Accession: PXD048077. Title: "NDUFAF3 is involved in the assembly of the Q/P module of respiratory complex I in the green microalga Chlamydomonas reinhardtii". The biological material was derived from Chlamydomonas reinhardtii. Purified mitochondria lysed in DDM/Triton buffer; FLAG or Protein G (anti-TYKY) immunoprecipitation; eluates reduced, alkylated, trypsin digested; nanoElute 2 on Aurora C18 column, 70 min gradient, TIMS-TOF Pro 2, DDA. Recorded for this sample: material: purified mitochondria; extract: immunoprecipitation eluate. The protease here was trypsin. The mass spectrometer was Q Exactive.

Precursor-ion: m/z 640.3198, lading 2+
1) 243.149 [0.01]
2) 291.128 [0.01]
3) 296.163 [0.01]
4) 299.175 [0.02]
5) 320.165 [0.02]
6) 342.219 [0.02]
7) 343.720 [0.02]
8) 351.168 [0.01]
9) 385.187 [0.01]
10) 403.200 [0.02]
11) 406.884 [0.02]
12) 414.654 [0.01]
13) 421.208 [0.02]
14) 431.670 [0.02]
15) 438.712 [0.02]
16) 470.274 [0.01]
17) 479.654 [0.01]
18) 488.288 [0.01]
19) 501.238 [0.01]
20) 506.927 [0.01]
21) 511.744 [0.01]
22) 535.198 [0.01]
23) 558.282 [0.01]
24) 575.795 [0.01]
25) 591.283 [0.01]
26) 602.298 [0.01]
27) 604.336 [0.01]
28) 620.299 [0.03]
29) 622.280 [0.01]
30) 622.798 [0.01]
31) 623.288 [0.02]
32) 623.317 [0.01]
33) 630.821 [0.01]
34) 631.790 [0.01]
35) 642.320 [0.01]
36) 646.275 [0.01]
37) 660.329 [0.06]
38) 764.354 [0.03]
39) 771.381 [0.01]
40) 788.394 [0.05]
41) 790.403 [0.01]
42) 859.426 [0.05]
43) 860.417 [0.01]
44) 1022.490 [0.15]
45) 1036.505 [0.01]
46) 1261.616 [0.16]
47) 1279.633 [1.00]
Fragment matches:
y4	488.288
y6	660.329
y7	788.394
y8	859.426
y9	1022.490
y9^2	511.744
y10^2	575.795
b3	421.208
b5	620.299
y3-NH3	342.219
y4-H2O	470.274
y6-H2O	642.320
b3-H2O	403.200
b5-H2O	602.298
precursor	1279.633
Peptide call: EKYAQGDEALR [0.99]
Modifications: none | Chemical formula: C54H86N16O20 | Theoretical neutral mass: 1278.6204 Da | Precursor error: +3.6 ppm | Source protein: Malic enzyme (CHLRE_06g268750v5, A0A2K3DN65) | Observed mass: 1278.625 Da | Order taken from the database: G6-D7, E8-R11